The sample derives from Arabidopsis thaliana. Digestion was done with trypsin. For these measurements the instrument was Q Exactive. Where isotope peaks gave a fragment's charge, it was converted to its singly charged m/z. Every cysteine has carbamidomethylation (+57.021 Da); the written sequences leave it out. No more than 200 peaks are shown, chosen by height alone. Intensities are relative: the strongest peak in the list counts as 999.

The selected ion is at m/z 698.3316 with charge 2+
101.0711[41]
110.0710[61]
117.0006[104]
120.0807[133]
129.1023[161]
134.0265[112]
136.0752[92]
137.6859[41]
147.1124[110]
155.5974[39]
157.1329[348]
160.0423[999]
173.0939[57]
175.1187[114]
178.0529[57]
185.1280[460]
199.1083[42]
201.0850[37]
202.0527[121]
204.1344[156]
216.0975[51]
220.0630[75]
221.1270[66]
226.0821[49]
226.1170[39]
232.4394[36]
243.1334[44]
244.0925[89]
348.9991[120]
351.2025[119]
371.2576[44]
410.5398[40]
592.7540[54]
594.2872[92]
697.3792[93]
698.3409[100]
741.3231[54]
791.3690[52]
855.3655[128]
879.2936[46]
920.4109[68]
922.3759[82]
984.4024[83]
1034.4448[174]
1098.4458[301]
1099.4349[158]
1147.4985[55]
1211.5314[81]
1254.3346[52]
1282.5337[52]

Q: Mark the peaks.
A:
120.08: immonium F
129.10: y1-H2O
147.11: y1
157.13: a2
185.13: b2
204.13: y2
351.20: y3
594.29: y5
741.32: y6
791.37: y7-CH4SO
855.37: y7
920.41: y8-CH4SO
984.40: y8
1034.44: y9-CH4SO
1098.45: y9
1211.53: y10

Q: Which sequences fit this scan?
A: IAINENM(ox)NEFGK 0.99

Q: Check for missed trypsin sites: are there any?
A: None.

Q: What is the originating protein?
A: Acetyl-coenzyme A carboxylase carboxyl transferase subunit alpha, chloroplastic (CAC3, Q9LD43), residues 377 to 388; number of other genes with the same peptide: 1.

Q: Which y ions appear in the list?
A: y1, y2, y3, y5, y6, y7, y8, y9 and y10.